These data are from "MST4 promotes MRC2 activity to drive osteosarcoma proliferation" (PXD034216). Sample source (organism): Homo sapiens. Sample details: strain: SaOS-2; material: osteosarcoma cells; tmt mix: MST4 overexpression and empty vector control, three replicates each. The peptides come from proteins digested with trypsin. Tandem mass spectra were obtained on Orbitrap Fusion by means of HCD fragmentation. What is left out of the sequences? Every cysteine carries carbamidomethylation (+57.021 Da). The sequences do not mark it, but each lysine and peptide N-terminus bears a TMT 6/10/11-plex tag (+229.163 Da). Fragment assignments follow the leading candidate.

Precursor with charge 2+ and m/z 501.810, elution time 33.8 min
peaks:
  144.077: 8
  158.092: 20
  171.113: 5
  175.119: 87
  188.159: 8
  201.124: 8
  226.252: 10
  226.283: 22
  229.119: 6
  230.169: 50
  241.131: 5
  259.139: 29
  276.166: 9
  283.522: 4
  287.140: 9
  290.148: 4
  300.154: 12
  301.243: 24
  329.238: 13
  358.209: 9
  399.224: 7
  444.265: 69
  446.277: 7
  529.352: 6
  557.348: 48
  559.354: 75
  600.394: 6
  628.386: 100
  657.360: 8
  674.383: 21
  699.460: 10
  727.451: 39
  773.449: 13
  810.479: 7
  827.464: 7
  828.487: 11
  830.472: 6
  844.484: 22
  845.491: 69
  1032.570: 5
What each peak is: y1 175.119, y2 276.166, y5 559.354, y6 674.383, b1 329.238, b2 444.265, b3 557.348, b4 628.386, b5 727.451, y1-NH3 158.092, y2-NH3 259.139, y3-NH3 358.209, y6-NH3 657.360, a1 301.243, a3 529.352, a4 600.394, a5 699.460, int. AV 171.113, int. VT 201.124, int. DL 229.119, int. DLA 300.154, int. DLAV 399.224, cleaved tag 230.169
Rank 1: VDLAVTR (confidence 99%)
Molecular formula: C41[13C]4H80N11[15N]O13
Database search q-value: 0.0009
Source protein: RNA-binding protein 28 (RBM28, Q9NW13)
Taxon: Homo sapiens
Neutral mass: 1001.605 Da
Order taken from the database: none